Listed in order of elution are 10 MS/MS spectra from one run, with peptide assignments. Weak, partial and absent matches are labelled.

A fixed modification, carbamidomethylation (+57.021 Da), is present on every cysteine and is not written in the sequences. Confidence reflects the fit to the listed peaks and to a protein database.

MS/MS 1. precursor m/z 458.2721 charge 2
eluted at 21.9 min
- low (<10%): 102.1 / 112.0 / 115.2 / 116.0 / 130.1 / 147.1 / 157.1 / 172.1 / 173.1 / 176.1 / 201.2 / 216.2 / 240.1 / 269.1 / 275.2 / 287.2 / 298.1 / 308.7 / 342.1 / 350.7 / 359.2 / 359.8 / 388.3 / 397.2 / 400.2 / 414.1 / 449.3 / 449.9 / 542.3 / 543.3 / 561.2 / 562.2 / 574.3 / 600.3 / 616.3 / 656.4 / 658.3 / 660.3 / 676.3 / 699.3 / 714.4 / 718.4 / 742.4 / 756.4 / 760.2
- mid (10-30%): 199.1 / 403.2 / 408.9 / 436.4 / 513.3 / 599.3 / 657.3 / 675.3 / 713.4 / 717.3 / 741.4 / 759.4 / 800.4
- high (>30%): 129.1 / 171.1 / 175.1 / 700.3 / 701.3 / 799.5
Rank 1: no reliable match

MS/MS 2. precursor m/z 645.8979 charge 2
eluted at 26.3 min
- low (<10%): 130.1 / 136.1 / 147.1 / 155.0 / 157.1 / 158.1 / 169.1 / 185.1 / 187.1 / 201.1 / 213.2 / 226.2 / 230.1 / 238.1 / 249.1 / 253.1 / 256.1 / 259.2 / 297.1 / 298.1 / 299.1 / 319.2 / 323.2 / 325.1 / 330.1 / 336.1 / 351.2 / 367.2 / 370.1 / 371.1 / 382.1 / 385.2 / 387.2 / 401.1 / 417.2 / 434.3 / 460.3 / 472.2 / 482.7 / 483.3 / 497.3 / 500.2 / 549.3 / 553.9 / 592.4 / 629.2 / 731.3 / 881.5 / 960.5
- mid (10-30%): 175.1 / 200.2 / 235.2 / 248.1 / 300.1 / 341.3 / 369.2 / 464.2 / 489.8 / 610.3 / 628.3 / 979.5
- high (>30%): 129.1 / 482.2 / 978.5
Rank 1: no reliable match

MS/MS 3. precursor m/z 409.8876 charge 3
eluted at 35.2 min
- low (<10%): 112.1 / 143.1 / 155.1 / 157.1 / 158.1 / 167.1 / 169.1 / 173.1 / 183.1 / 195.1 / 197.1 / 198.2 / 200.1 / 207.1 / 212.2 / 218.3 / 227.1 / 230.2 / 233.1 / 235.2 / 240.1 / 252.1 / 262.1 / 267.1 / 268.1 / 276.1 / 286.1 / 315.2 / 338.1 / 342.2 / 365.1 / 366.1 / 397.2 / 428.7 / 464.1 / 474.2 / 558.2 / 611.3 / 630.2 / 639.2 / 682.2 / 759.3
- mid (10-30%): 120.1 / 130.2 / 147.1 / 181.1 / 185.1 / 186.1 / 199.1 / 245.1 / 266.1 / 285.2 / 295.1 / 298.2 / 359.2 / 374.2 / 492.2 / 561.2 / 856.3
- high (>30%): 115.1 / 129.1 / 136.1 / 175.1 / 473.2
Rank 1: unidentified

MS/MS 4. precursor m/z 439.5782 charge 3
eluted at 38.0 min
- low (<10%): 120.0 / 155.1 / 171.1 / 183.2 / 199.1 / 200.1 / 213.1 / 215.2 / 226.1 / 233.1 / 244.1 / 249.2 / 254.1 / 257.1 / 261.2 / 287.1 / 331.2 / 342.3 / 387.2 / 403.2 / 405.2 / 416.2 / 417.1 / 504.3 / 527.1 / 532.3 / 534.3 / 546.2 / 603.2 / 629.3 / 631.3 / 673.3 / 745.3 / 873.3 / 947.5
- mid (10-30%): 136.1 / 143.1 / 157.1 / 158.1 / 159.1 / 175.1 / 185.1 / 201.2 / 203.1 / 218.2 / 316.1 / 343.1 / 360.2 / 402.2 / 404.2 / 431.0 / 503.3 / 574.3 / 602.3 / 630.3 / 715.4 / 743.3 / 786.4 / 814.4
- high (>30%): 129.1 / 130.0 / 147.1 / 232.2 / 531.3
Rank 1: IKKWDDEAIAK (0.95)
Bonds covered: 7 of 10; Taxon: Escherichia coli
Peak identities: y_1-18 at 129.1; y_5 at 531.3; y_1 at 147.1; y_2 at 218.2; y_10^2+ at 602.3; imm(W) at 159.1; b_6 at 786.4; y_2-17 at 201.2; y_4 at 402.2; y_3 at 331.2; y_8 at 947.5; a_3 at 342.3; y_5 isotope at 532.3

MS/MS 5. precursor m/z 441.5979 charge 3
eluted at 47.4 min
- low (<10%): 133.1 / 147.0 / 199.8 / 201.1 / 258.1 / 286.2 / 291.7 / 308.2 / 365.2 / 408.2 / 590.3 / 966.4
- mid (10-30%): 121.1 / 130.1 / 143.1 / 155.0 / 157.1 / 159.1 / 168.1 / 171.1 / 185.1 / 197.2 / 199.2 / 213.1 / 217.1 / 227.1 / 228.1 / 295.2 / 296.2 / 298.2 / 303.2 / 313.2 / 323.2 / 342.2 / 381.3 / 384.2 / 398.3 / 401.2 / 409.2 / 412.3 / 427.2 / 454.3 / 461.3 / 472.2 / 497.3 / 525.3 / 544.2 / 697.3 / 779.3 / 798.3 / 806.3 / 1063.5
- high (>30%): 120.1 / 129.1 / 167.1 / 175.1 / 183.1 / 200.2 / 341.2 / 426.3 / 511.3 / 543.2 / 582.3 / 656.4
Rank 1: unknown

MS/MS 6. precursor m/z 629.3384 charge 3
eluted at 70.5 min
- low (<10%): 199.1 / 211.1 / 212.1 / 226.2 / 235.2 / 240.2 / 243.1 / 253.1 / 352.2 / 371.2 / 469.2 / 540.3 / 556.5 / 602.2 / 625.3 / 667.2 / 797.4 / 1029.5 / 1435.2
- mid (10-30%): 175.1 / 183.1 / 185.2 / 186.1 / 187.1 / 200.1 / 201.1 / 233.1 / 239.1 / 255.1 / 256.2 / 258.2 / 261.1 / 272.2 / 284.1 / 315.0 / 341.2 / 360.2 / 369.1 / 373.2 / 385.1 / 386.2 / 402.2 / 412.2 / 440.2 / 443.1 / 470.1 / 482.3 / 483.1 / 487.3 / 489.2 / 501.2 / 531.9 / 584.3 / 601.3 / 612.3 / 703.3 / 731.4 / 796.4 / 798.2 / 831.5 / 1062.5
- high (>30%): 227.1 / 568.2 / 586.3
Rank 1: RTDKETPYVPIPEGGVK (0.85)
Bonds covered: 8 of 16; Taxon: Escherichia coli
Peak identities: y_6 at 586.3; y_6-18 at 568.2; b_5-18 at 612.3; b_8-18^2+ at 487.3; y_4 at 360.2; b_3 at 373.2; y_8 at 796.4; y_5 at 489.2; b_4 at 501.2; b_2 at 258.2; b_6 at 731.4; b_3^2+ at 187.1; a_6 at 703.3; y_8 isotope at 797.4

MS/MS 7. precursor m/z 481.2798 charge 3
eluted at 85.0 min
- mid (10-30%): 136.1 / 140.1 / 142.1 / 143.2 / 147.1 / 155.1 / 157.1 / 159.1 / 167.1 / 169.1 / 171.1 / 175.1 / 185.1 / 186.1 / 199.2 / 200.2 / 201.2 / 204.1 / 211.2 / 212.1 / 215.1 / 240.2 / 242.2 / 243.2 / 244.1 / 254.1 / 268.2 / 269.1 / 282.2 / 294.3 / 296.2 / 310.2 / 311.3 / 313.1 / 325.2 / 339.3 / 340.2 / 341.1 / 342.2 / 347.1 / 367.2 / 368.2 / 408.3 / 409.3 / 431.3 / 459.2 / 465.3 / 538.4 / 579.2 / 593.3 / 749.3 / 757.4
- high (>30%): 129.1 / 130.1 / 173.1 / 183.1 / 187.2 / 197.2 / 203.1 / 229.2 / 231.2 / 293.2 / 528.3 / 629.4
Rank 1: TEVELLKTPNLGK (0.99)
Bonds covered: 7 of 12; Taxon: Escherichia coli
Peak identities: y_1-18 at 129.1; a_2 at 203.1; y_6 at 629.4; y_5 at 528.3; b_2 at 231.2; y_1 at 147.1; y_7 at 757.4; y_4 at 431.3; b_4 at 459.2

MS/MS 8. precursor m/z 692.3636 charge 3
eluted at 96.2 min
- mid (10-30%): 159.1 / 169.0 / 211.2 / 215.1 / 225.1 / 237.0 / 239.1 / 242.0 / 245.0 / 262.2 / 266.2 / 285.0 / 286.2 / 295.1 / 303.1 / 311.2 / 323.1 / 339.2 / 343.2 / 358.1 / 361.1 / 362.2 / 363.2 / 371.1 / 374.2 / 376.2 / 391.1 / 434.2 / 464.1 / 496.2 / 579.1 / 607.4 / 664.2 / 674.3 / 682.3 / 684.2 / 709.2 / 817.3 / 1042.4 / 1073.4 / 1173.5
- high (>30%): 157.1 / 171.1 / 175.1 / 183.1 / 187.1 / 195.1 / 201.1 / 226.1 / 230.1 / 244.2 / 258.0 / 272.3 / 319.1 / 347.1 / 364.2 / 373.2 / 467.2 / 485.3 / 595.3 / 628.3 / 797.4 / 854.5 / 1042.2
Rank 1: unassigned

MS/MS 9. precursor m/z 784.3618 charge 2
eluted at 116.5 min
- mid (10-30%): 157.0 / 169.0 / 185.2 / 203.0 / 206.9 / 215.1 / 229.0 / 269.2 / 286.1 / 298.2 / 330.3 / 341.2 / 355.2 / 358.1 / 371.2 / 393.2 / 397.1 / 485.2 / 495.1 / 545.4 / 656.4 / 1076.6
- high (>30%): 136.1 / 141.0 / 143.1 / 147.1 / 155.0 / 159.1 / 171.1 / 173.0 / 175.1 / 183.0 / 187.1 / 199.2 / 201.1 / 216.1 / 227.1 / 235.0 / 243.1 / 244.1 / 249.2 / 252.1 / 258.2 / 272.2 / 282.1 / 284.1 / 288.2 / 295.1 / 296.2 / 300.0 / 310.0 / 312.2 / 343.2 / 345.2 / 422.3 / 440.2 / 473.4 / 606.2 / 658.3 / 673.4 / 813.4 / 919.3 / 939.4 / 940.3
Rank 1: unidentified

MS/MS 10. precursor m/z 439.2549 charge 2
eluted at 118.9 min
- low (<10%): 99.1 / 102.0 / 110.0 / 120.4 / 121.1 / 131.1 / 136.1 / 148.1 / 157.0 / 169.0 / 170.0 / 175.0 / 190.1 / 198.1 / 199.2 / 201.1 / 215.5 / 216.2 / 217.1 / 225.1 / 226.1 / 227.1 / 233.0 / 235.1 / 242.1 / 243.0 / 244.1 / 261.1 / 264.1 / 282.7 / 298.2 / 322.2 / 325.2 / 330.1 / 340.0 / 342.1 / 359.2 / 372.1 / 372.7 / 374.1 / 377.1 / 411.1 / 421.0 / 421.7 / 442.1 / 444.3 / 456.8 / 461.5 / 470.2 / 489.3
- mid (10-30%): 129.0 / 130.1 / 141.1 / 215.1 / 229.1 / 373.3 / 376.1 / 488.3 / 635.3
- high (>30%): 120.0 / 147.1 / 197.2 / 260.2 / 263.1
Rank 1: ELFDLIK (0.85)
Bonds covered: 5 of 6; Taxon: Escherichia coli
Peak identities: imm(F) at 120.0; y_1 at 147.1; y_2 at 260.2; a_2 at 215.1; y_1-17 at 130.1; y_1-18 at 129.0; y_4 at 488.3; y_5 at 635.3; y_3 at 373.3; a_1 at 102.0; y_4 isotope at 489.3; b_2-18 at 225.1; b_3-18 at 372.1; y_2-18 at 242.1

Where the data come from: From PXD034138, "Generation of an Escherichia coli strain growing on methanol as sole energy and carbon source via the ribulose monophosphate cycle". Organism(s): Escherichia coli. Experimental condition: material: cells. Protease for the digest: trypsin. Mass spectrometer: Orbitrap Fusion Lumos. Fragment tolerance: 0.5 m/z.